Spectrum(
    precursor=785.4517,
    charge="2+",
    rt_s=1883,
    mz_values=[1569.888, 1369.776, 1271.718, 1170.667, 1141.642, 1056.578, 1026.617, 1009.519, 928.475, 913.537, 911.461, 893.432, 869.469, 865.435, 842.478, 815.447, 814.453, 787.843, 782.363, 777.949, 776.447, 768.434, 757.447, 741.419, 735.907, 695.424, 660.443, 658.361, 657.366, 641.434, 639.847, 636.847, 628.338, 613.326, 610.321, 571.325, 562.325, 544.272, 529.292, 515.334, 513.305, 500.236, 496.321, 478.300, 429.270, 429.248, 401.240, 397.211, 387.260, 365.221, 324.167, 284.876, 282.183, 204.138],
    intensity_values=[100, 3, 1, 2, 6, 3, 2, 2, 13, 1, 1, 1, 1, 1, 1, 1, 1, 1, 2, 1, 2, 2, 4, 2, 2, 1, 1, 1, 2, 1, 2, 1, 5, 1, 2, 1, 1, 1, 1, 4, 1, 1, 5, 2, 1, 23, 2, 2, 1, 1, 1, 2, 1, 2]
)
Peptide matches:
1. VTVTLKN[+0.9840]GVLDPQGK - near certain
Chemical formula: C69H120N18O23
Intensity explained: 77%
Cleavages seen: 11 of 14
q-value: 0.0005
Species: Brucella abortus
Observed mass: 1568.889 Da
Annotation: 204.138 is y2+ | 429.248 is y4+ | 544.272 is y5+ | 657.366 is y6+ | 928.475 is y9+ | 1056.578 is y10+ | 1369.776 is y13+ | 735.907 is y14++ | 401.240 is b4+ | 757.447 is b7+ | 814.453 is b8+ | 913.537 is b9+ | 1026.617 is b10+ | 1141.642 is b11+ | 571.325 is b11++ | 911.461 is y9-NH3+ | 282.183 is b3-H2O+ | 496.321 is b5-H2O+ | 562.325 is b11-H2O++ | 776.447 is prec-H2O++ | 1569.888 is prec+

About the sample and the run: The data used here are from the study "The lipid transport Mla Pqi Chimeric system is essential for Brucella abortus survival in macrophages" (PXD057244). Species of origin: Brucella abortus. Recorded for this sample: material: cell lysate; extract: Strep-tag affinity pull-down of MpcA (MagStrep XT beads). Proteolysis was carried out with trypsin. Instrument: timsTOF Pro.